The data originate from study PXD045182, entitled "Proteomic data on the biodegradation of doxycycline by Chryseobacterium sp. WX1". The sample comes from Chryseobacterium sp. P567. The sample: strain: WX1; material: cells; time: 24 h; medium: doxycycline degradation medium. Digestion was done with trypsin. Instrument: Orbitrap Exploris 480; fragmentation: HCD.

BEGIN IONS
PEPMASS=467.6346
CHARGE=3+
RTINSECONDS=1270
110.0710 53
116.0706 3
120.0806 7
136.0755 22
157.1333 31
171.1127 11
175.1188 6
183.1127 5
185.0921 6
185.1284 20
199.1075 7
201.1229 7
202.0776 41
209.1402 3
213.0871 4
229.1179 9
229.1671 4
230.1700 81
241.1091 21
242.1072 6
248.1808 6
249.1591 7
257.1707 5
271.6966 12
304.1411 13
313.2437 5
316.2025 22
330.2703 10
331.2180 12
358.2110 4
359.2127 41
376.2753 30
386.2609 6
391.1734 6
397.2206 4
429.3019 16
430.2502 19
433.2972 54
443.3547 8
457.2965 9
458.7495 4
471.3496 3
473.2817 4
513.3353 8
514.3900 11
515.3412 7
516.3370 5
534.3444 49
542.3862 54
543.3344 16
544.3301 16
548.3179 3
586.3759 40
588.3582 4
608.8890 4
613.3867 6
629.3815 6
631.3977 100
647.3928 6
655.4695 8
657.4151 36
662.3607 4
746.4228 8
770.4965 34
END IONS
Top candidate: LAK[+229.1629]IDPTGK[+229.1629], probability 99%
Modified residues: a TMT 6/10/11-plex tag on K3 and a TMT 6/10/11-plex tag on K9; Monoisotopic mass: 1399.8804 Da; Mass error: +1.1 ppm; Explained intensity: 63%; Bonds covered: 7 of 8; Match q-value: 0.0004; From protein: T9SS C-terminal target domain-containing protein (EG352_03660, A0AAD1DUL3); Observed mass: 1399.882 Da; Stretches of unproven order: L1-A2
Annotated peaks:
ion	m/z
y1 +K[+229.1629]	376.28
y2 +G	433.30
y3 +T	534.34
y4 +P	631.40
y4^2+	316.20
y5 +D	746.42
y7^2+ +K[+229.1629]I	608.89
b2 +LA	185.13
b3 +K[+229.1629]	542.39
b3^2+	271.70
b4 +I	655.47
b5 +D	770.50
y3-H2O	516.34
y4-H2O	613.39
a2	157.13
a3	514.39
int. PT-CO	171.11
int. DP-CO	185.09
int. PT	199.11
int. ID-CO	201.12
int. DP	213.09
int. ID	229.12
int. AK[+229.1629]	429.30
int. K[+229.1629]I-CO	443.35
int. K[+229.1629]I	471.35
int. K[+229.1629]ID	586.38
int. AK[+229.1629]ID	657.42
intact tag	230.17